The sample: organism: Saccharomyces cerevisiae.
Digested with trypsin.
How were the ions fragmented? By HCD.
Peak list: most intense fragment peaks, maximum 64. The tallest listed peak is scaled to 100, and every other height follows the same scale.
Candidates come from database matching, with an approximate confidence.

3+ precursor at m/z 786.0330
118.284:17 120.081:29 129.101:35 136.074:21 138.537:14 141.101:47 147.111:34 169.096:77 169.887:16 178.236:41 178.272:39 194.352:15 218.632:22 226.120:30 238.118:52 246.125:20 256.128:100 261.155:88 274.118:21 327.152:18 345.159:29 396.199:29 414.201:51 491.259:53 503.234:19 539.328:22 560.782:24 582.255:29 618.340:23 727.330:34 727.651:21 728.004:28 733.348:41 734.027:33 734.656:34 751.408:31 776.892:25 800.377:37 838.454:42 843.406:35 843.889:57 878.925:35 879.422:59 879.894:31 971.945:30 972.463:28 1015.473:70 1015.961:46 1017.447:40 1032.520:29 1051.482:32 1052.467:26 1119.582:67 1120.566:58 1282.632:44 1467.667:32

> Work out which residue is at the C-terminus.
Lysine (K).

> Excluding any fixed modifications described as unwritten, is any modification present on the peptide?
No modifications to list.

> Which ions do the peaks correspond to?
{"immonium F": 120.08, "y1-H2O": 129.10, "immonium Y": 136.07, "y1": 147.11, "b3-H2O": 238.12, "b3": 256.13, "y2": 261.16, "internal ASW": 345.16, "b5": 414.20, "y4": 491.26, "y20+++": 733.35, "y6": 751.41, "y7": 838.45, "y15++": 843.41, "y16++": 878.93, "y16++ isotope": 879.42, "y17++": 971.95, "y18++": 1015.47, "y9": 1032.52, "y10": 1119.58, "y11": 1282.63}

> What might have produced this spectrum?
GTPASWASMNAYSGHSFIMVNK, 99%